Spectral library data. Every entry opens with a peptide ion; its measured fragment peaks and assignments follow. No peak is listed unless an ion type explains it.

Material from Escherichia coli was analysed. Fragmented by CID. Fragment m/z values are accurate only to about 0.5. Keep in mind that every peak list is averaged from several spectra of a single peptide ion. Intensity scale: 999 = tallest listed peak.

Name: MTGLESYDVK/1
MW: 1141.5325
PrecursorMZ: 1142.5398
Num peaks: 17
524.20 86 y4
532.10 149 b5
601.20 104 b6-H2O
611.20 455 y5
619.20 93 b6
740.30 130 y6
764.20 240 b7-H2O
765.20 85 b7-H2O isotope
879.20 388 b8-H2O
880.20 189 b8-H2O isotope
897.20 815 b8
898.20 313 b8 isotope
910.30 304 y8
911.30 146 y8 isotope
978.20 539 b9-H2O
979.30 215 b9-H2O isotope
1124.30 999 prec-H2O
Confidence: high, 99%

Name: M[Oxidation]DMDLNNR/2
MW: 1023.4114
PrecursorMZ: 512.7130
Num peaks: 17
175.10 44 y1
245.20 48 b2-H2O
263.10 344 b2
289.20 139 y2
376.20 58 b3-H2O
394.10 429 b3
395.30 84 b3 isotope
403.30 530 y3
404.20 111 y3 isotope
622.20 145 b5
631.30 999 y5
632.30 255 y5 isotope
736.20 48 b6
762.40 468 y6
763.50 160 y6 isotope
877.40 96 y7
878.30 54 y7 isotope
Confidence: high, 99%

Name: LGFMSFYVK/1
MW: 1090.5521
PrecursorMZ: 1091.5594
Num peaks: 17
409.20 437 y3
449.10 143 b4
536.10 263 b5
556.20 400 y4
643.30 487 y5
665.10 277 b6-H2O
683.10 388 b6
774.30 363 y6
818.20 164 a7
828.20 932 b7-H2O
829.20 325 b7-H2O isotope
846.20 459 b7
921.30 324 y7
927.20 979 b8-H2O
928.30 348 b8-H2O isotope
945.20 701 b8
1073.30 999 prec-H2O
Confidence: high, 99%

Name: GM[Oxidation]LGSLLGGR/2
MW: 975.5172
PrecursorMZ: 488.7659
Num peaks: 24
175.20 33 y1
205.10 390 b2
289.20 452 y3
318.10 256 b3
402.30 390 y4
403.30 78 y4 isotope
444.20 77 b5-H2O
460.40 92 y9++
462.20 139 b5
515.30 220 y5
516.40 54 y5 isotope
557.20 116 b6-H2O
575.20 176 b6
576.20 65 b6 isotope
602.30 326 y6
603.40 68 y6 isotope
659.40 999 y7
660.50 315 y7 isotope
670.30 136 b7-H2O
688.30 259 b7
689.30 64 b7 isotope
755.40 49 y8-NH3
772.50 903 y8
773.50 233 y8 isotope
Confidence: high, 99%

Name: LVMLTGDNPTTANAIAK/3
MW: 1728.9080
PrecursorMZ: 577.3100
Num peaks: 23
185.10 69 a2
213.20 113 b2
344.30 89 b3
443.70 137 y9++
457.20 130 b4
512.90 82 b10-H2O++
516.30 106 y5
521.70 99 b10++
540.30 160 b5-H2O
587.30 213 y6
628.40 570 y13-H2O++
637.40 183 y13++
685.00 277 y14-H2O++
688.40 366 y7
689.40 75 y7 isotope
694.20 93 y14++
700.40 72 b14++
750.50 999 y15-H2O++
757.10 70 b15++
759.50 572 y15++
789.50 63 y8
844.50 94 b8
886.50 68 y9
Confidence: high, 99%